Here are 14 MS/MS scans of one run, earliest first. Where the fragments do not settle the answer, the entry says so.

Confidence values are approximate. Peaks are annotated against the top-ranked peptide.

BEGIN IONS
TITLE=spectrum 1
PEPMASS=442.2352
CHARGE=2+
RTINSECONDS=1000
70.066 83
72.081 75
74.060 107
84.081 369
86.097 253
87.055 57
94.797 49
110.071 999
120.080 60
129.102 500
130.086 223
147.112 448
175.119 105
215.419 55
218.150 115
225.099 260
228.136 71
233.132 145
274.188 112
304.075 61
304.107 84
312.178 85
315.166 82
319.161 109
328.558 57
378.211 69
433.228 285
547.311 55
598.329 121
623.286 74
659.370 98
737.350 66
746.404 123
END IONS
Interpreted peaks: 147.112 y1; 319.161 y3; 659.370 y6; 746.404 y7; 225.099 b2; 737.350 b7; 129.102 y1-H2O; 130.086 y1-NH3; 433.228 prec-H2O++; 228.136 internal-LN; 315.166 internal-SLN; 84.081 K-NH3 immonium; 86.097 L/I immonium; 87.055 N immonium; 110.071 H immonium
Ranked matches:
* HSLNLGDK (moderate, 70%)
* anything else (very low, 30%)

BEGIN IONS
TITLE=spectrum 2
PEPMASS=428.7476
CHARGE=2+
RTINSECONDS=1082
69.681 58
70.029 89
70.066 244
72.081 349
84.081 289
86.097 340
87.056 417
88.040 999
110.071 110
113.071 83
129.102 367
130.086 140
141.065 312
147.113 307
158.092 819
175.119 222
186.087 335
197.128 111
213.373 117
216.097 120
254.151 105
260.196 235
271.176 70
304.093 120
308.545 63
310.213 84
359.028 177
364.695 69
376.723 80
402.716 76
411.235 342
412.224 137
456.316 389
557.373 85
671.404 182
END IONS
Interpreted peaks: 147.113 y1; 260.196 y2; 456.316 y4; 671.404 y6; 186.087 b2; 129.102 y1-H2O; 130.086 y1-NH3; 87.056 a1; 158.092 a2; 197.128 internal-PV; 216.097 internal-NT; 310.213 internal-PVL; 70.066 P immonium; 72.081 V immonium; 84.081 K-NH3 immonium; 86.097 L/I immonium
Ranked matches:
* NANTPVLK (high, 90%)
Mods: none | Backbone bonds with an ion: 4 of 7 | Protein match: Energy-dependent translational throttle protein EttA (ettA, A0A1H4QLP4) | Location: 20-27

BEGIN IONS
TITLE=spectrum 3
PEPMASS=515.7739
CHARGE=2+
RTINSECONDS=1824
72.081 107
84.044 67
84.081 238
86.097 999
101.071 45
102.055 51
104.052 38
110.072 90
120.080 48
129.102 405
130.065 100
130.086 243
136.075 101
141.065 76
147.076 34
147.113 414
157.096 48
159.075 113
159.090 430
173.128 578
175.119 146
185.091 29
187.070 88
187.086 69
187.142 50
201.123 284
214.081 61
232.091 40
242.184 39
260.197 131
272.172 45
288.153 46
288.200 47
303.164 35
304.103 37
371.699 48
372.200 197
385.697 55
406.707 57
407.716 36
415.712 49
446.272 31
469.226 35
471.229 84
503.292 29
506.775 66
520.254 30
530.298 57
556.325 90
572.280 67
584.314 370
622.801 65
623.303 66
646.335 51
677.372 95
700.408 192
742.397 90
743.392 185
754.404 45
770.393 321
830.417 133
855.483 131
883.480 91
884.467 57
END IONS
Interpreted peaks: 147.113 y1; 646.335 y5; 743.392 y6; 372.200 y6++; 830.417 y7; 415.712 y7++; 201.123 b2; 288.153 b3; 129.102 y1-H2O; 130.086 y1-NH3; 406.707 y7-H2O++; 173.128 a2; 506.775 prec-H2O++; 157.096 internal-SP-CO; 185.091 internal-SP; 469.226 internal-PEEL; 84.044 E-H2O immonium; 84.081 K-NH3 immonium; 86.097 L/I immonium; 101.071 Q immonium; 102.055 E immonium
Ranked matches:
* SLSPEELQK (very low, 35%)
* SLSPEEQLK (very low, 5%)
* anything else (low, 60%)

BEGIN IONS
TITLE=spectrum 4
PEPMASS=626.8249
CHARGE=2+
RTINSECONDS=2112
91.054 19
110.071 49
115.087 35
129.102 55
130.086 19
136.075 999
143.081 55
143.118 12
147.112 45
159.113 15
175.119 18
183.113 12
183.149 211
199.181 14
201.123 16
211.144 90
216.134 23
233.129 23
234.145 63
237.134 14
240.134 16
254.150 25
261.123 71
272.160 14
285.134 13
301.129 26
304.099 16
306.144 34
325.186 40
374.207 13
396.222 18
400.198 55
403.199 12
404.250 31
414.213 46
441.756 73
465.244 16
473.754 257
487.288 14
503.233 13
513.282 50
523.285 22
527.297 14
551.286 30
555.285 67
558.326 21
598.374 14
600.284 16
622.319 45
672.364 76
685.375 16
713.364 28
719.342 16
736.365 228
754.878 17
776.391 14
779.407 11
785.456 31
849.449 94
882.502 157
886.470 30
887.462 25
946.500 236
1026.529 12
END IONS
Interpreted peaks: nothing assigned
Ranked matches: not identified

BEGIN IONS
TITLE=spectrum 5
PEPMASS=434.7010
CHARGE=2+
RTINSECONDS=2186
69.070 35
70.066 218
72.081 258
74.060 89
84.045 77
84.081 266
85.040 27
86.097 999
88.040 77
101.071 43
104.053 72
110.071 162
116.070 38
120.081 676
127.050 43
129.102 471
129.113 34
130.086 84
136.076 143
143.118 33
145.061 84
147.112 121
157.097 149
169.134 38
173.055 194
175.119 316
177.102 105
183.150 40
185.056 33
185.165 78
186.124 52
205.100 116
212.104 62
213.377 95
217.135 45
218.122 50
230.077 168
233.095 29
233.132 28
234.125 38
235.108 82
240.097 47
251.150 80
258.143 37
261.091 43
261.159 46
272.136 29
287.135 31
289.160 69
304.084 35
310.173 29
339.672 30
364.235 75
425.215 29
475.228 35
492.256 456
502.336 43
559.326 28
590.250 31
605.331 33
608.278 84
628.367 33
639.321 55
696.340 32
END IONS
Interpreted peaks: 175.119 y1; 492.256 y4; 639.321 y5; 696.340 y6; 173.055 b2; 230.077 b3; 475.228 y4-NH3; 88.040 a1; 145.061 a2; 70.066 P immonium; 120.081 F immonium; 129.113 R immonium; 136.076 Y immonium
Ranked matches:
* DGGFGPYR (low, 55%)
* anything else (low, 45%)

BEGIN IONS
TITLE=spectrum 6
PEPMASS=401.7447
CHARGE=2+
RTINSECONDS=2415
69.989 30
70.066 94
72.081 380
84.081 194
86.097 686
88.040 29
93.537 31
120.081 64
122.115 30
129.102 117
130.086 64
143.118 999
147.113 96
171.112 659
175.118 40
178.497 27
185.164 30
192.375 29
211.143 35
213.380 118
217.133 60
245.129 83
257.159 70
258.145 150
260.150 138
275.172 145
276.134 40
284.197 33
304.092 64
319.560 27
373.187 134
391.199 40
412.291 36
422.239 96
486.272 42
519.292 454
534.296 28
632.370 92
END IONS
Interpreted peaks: 147.113 y1; 275.172 y2; 422.239 y3; 519.292 y4; 260.150 y4++; 632.370 y5; 171.112 b2; 284.197 b3; 129.102 y1-H2O; 130.086 y1-NH3; 257.159 y2-H2O; 258.145 y2-NH3; 143.118 a2; 211.143 internal-LP; 217.133 internal-PF-CO; 245.129 internal-PF; 276.134 internal-FQ; 373.187 internal-PFQ; 486.272 internal-LPFQ; 70.066 P immonium; 72.081 V immonium; 84.081 K-NH3 immonium; 86.097 L/I immonium; 120.081 F immonium
Ranked matches:
* AVLPFQK (moderate, 80%)
* anything else (very low, 20%)

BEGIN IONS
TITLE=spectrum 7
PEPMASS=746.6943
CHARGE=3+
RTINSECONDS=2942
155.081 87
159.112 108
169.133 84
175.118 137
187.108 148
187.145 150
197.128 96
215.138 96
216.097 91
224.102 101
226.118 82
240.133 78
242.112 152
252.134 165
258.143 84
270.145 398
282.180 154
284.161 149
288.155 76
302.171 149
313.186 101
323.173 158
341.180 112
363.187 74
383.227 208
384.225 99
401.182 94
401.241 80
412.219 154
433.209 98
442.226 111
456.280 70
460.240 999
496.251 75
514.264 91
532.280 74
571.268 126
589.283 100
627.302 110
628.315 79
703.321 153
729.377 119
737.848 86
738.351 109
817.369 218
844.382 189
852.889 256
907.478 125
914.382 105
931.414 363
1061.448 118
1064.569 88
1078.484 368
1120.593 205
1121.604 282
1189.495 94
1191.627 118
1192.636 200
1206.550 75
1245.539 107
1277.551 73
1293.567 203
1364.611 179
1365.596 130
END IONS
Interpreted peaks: 187.108 b2; 288.155 b3; 401.241 b4; 532.280 b5; 1277.551 y11-H2O; 270.145 b3-H2O; 383.227 b4-H2O; 514.264 b5-H2O; 159.112 a2
Ranked matches:
* VSTIMPGSVATHFNHNEPGDK (low, 40%)
* anything else (low, 60%)

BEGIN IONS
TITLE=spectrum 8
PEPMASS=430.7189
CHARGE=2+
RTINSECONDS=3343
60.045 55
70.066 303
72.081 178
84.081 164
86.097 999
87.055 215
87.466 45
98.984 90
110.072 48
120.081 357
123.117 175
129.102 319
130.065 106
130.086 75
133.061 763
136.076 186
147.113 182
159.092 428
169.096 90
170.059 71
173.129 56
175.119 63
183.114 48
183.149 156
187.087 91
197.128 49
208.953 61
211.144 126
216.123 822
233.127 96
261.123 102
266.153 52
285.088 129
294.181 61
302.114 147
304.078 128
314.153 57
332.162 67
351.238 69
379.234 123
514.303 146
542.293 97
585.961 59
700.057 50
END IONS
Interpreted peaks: nothing assigned
Ranked matches: unassigned

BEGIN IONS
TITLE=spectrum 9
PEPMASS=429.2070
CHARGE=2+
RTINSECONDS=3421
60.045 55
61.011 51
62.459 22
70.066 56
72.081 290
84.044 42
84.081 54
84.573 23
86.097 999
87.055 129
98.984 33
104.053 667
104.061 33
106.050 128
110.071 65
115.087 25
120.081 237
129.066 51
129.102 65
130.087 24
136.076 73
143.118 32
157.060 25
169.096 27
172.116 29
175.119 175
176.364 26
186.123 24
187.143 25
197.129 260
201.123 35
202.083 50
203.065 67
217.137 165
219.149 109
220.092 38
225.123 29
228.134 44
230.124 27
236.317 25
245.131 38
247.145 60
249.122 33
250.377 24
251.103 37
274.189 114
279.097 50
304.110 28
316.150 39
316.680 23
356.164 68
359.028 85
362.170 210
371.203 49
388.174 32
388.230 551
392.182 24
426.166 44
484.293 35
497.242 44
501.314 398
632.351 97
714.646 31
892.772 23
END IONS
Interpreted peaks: 106.050 y1; 220.092 y2; 247.145 b2; 362.170 b3; 202.083 y2-H2O; 203.065 y2-NH3; 316.150 y3-NH3; 219.149 a2; 392.182 internal-DYL; 426.166 internal-FDY; 60.045 S immonium; 72.081 V immonium; 86.097 L/I immonium; 87.055 N immonium; 120.081 F immonium; 136.076 Y immonium
Ranked matches:
* VFDYLNS (very low, 35%)
* anything else (moderate, 65%)

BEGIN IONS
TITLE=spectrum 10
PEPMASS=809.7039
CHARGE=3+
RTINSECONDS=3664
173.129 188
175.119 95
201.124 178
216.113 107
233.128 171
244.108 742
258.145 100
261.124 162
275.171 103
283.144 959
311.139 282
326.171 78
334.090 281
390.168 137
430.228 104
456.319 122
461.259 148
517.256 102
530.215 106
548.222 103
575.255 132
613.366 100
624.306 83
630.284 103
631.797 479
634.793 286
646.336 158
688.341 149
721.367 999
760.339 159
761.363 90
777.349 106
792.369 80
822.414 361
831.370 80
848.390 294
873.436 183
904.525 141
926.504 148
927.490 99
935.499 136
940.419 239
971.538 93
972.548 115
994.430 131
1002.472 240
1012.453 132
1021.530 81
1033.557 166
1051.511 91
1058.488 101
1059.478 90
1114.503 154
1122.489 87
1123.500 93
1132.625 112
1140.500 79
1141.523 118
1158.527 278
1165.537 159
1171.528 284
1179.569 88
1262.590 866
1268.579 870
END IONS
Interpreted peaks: nothing assigned
Ranked matches: unidentified
A peptide near this m/z would explain some peaks: GWLPYEIENSPEGK [z=2] - 244.108 b2; 430.228 y4; 873.436 y8; 1002.472 y9; 1165.537 y10; 1262.590 y11

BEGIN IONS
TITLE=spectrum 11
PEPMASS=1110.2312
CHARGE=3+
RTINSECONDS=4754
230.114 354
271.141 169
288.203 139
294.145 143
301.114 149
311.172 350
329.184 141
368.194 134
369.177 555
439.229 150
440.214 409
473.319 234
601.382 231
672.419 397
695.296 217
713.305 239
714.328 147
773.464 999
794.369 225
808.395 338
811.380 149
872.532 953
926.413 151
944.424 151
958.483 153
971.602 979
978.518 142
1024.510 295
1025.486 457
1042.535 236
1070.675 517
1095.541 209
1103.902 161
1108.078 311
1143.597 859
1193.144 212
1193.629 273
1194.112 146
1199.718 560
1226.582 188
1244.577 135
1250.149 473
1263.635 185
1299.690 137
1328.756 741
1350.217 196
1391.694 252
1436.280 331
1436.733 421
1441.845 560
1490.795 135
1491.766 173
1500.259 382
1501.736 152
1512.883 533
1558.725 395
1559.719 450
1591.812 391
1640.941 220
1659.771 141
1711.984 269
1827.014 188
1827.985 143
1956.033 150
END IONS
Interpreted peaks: nothing assigned
Ranked matches: none found

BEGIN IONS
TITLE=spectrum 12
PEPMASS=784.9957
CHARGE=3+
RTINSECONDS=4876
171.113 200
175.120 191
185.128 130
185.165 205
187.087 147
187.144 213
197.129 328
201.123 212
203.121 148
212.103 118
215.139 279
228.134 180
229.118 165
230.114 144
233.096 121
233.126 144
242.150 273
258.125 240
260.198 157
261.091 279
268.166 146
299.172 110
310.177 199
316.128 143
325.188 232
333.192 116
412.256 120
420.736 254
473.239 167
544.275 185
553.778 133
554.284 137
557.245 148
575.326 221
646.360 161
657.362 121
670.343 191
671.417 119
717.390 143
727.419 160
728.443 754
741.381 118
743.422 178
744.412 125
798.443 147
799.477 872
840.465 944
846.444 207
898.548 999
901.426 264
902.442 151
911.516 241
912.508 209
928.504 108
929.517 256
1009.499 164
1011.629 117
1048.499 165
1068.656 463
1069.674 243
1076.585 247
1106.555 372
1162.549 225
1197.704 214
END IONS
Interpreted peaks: nothing assigned
Ranked matches: not identified
A peptide near this m/z would explain some peaks: IGLQIMAIAGYDPYEAAELWK [z=3] - 171.113 b2; 333.192 y2; 412.256 b4; 646.360 y5; 717.390 y6; 727.419 b7; 1009.499 y8; 1106.555 y9

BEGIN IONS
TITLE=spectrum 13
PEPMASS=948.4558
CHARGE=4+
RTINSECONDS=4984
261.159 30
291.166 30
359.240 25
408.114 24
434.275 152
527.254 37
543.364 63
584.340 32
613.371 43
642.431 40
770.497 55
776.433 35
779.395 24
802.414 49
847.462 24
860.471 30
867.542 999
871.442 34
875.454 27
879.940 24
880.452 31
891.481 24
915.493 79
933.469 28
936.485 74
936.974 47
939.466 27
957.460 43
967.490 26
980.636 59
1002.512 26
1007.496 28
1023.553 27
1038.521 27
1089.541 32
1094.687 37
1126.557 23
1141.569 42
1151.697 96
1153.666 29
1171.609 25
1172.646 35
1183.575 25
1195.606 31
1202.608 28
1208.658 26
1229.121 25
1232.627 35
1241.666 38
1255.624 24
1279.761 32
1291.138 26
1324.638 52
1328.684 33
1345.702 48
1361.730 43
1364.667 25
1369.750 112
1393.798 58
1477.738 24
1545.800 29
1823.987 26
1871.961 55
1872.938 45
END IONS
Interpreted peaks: nothing assigned
Ranked matches: no peptide assigned

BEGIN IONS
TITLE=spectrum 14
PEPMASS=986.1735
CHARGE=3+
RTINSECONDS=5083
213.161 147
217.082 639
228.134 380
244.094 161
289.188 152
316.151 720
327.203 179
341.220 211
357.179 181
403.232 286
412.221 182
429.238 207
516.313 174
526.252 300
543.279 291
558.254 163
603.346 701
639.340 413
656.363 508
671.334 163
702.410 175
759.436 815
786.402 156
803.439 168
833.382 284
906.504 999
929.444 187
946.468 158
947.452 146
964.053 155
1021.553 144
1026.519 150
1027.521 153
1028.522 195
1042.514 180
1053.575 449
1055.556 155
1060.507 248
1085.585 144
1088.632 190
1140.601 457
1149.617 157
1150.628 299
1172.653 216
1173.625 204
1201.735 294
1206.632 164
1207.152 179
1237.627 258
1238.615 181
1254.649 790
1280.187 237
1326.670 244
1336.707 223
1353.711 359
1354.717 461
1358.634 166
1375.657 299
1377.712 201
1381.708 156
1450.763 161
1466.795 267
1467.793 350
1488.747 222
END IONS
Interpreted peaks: nothing assigned
Ranked matches: no confident match
A peptide near this m/z would explain some peaks: SEVLNLFQDSQNILVNSFFGVSLNAAK [z=3] - 217.082 b2; 289.188 y3; 316.151 b3; 403.232 y4; 516.313 y5; 543.279 b5; 603.346 y6; 656.363 b6; 702.410 y7; 759.436 y8; 906.504 y9; 1053.575 y10; 1140.601 y11; 1254.649 y12; 1353.711 y13; 1375.657 b12; 1466.795 y14

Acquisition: Sample from Maribacter sp. MAR_2009_72. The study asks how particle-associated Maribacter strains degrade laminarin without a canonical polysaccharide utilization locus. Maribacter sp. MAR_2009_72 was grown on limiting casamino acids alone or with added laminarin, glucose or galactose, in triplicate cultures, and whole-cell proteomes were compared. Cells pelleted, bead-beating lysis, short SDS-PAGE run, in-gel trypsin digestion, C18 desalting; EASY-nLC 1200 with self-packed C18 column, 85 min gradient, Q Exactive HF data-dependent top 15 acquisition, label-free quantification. The sample was digested using trypsin. Acquisition: HCD on Q Exactive HF.